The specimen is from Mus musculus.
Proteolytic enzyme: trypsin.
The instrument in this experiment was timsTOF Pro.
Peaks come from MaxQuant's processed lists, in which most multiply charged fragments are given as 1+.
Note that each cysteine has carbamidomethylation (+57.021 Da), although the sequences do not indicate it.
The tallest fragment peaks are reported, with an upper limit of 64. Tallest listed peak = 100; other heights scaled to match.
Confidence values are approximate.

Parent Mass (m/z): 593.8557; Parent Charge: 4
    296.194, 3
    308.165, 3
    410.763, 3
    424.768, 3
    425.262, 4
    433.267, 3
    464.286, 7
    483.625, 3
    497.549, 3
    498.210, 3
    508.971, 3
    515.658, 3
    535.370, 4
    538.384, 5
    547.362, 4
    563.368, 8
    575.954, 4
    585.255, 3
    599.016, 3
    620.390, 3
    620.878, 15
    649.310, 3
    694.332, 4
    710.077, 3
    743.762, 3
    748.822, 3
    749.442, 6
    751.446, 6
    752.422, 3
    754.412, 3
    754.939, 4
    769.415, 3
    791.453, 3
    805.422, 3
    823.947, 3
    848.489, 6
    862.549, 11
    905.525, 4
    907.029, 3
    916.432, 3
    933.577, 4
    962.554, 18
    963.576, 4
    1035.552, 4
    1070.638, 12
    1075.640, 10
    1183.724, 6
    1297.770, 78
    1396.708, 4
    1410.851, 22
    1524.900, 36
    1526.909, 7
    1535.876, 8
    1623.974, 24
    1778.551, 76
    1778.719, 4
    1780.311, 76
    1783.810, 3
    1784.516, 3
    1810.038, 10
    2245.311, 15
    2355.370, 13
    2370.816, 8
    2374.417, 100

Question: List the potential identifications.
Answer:
- KVHVVWVNIGGLHAAVYLLKR 0.99

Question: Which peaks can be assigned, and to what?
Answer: y12 at 1297.770; y14 at 1524.900; y15 at 1623.974; y13 at 1410.851; b8 at 962.554; y11^2 at 620.878; y9 at 1070.638; y7 at 862.549; y16 at 1810.038; b9 at 1075.640; b5 at 563.368; y10 at 1183.724; b6 at 749.442; y8 at 933.577; a5 at 535.370; y16^2 at 905.525; y14^3 at 508.971; y12^3 at 433.267; b15^2 at 791.453